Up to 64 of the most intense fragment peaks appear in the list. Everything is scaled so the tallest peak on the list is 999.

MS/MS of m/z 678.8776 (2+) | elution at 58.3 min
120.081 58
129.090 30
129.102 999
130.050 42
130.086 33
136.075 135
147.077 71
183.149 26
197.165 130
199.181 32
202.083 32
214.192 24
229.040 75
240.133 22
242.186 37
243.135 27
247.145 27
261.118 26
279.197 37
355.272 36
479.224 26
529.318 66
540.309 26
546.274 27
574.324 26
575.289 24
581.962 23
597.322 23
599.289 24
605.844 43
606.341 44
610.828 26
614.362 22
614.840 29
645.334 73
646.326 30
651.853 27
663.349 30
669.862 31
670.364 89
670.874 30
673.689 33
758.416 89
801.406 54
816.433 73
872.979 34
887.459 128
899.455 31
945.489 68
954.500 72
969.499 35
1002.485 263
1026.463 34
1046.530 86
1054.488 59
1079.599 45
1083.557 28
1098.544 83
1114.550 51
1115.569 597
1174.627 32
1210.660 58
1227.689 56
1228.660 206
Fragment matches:
| m/z | ion |
|---|---|
| 147.077 | y(1) |
| 261.118 | y(2) |
| 645.334 | y(5) |
| 758.416 | y(6) |
| 887.459 | y(7) |
| 1002.485 | y(8) |
| 1115.569 | y(9) |
| 1228.660 | y(10) |
| 614.840 | y(10)++ |
| 242.186 | b(2) |
| 355.272 | b(3) |
| 1210.660 | b(10) |
| 605.844 | b(10)++ |
| 130.050 | y(1)-NH3 |
| 1098.544 | y(9)-NH3 |
| 1079.599 | b(9)-NH3 |
| 540.309 | b(9)-NH3++ |
| 597.322 | b(10)-NH3++ |
| 214.192 | a(2) |
| 669.862 | parent-H2O++ |
| 670.364 | parent-NH3++ |
| 243.135 | int(EI) |
| 606.341 | b(10)++ isotope |
Assignment: KIIDEIRDLNQ
Match confidence: 99%
Mods: none
Calculated mass: 1355.7409 Da
Mass error: -0.2 ppm
Explained intensity: 43%
Bond coverage: 8 of 10
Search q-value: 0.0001
Protein match: Kinesin heavy chain isoform 5C (KIF5C, O60282)
Organism: Homo sapiens
Order not fixed by the main ion series: R7-L9

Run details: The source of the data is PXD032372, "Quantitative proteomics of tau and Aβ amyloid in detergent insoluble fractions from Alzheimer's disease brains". The sample was taken from Homo sapiens. The sample: material: frontal cortex; clinical group: Alzheimer's disease. Digest: Lys-N. The instrument was Orbitrap Eclipse, and the fragmentation method was HCD.